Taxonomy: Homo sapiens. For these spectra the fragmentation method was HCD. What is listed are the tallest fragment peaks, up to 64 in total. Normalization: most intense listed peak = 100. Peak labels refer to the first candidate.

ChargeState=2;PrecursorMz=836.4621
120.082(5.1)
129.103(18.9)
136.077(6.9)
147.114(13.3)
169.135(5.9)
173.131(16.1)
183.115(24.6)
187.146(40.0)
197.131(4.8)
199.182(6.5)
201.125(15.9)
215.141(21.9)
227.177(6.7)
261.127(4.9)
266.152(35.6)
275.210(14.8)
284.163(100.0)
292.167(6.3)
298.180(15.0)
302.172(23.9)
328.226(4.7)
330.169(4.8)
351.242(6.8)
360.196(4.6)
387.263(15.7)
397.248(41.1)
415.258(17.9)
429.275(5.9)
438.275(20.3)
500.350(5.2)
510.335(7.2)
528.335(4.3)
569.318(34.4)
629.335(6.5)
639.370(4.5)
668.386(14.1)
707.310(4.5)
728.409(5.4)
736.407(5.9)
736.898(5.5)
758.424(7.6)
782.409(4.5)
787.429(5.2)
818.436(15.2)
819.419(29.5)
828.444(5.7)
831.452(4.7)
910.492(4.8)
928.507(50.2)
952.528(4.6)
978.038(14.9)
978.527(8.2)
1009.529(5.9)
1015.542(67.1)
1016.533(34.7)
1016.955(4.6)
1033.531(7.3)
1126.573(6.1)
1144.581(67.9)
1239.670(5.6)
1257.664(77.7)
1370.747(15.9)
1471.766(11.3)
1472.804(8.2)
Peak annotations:
m/z 284.163: b3-18
m/z 1257.664: y10
m/z 1144.581: y9
m/z 1015.542: y8
m/z 928.507: y7
m/z 397.248: b4-18
m/z 187.146: int TI-28
m/z 569.318: y4
m/z 183.115: b2-18
m/z 302.172: b3
m/z 215.141: int TI
m/z 438.275: y3
m/z 129.103: y1-18
m/z 415.258: b4
m/z 173.131: a2
m/z 201.125: b2
m/z 1370.747: y11
m/z 387.263: a4
m/z 275.210: y2
m/z 668.386: y5
m/z 147.114: y1
m/z 510.335: b5-18
m/z 136.077: Y immonium
m/z 227.177: int IL
m/z 629.335: y10^2
m/z 199.182: int IL-28
m/z 292.167: int YK
m/z 1126.573: y9-18
m/z 429.275: int TTIL
m/z 736.407: y12^2
m/z 261.127: int PY
m/z 330.169: int LES
m/z 197.131: int TI-18
m/z 328.226: int TIL
m/z 831.452: y6
m/z 360.196: int PYV
m/z 639.370: b6-18
Candidate peptides:
- VTTILESPYVMYKK (high, 99%)
Mass error: +8.6 ppm
Share of listed intensity explained: 75%
Bonds covered: 12 of 13
Source protein: Glutamate receptor 3 (GRIA3, P42263)
Residues: 427-440
Precursor neutral mass: 1670.910 Da
Residues whose order the peaks leave open: V1-T2